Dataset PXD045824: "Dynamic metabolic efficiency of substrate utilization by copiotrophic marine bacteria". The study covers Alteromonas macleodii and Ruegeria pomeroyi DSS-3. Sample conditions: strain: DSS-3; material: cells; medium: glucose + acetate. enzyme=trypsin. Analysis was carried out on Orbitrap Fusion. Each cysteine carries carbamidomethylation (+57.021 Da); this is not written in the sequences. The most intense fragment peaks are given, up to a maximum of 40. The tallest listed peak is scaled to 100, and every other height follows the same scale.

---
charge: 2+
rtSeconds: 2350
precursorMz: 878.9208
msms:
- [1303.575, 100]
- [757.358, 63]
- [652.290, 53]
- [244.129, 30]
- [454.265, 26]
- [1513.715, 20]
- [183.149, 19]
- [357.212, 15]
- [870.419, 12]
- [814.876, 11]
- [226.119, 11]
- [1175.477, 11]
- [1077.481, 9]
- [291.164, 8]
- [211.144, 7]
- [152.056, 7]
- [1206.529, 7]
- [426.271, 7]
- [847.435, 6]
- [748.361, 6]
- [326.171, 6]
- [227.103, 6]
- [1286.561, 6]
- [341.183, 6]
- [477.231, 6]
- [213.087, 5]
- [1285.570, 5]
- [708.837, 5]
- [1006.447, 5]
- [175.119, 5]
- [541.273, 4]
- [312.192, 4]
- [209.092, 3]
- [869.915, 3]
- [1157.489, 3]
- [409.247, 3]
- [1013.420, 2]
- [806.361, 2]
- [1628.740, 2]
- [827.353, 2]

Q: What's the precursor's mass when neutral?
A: Applying (m/z − 1.00728) × 2 yields 1755.827 Da.

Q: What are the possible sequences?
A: KDPLPEAEERDGESGK
Estimated confidence: 99%

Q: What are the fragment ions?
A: 183.15 PL-CO internal; 211.14 PL internal; 213.09 DP internal; 226.12 b2-H2O; 227.10 b2-NH3; 244.13 b2; 291.16 y3; 326.17 DPL internal; 341.18 b3; 426.27 a4; 454.27 b4; 477.23 y5; 652.29 y12²⁺; 708.84 y13²⁺; 748.36 y7; 757.36 y14²⁺; 806.36 y15-NH3²⁺; 814.88 y15²⁺; 869.92 precursor-H2O²⁺; 870.42 precursor-NH3²⁺; 1006.45 y9; 1077.48 y10; 1206.53 y11; 1285.57 y12-H2O; 1286.56 y12-NH3; 1303.58 y12; 1513.72 y14; 1628.74 y15